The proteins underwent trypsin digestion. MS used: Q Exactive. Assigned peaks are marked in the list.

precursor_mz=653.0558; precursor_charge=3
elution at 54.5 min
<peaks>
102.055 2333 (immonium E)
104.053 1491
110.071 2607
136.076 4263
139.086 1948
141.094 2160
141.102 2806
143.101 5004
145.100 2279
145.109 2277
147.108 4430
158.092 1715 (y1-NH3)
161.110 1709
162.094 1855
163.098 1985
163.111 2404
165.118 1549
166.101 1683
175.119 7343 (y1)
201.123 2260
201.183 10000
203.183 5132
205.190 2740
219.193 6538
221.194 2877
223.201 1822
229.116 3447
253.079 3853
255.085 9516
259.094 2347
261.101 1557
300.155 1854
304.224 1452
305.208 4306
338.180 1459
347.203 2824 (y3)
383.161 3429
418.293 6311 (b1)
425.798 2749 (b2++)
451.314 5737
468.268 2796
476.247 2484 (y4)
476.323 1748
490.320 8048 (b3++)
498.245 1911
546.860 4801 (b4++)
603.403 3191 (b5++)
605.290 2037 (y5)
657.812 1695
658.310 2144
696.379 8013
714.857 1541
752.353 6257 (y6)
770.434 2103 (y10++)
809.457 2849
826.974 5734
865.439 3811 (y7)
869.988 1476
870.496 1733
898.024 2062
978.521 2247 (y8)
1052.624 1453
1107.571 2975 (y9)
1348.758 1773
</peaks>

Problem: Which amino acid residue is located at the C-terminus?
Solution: Arginine, i.e. R.

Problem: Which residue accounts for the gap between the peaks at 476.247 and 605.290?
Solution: Peak-to-peak difference 129.043; matches glutamate (E), residue mass 129.043.

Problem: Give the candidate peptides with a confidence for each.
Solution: [+304.2054]-LK[+304.2054]ELIFEETAR
Est. probability: 0.99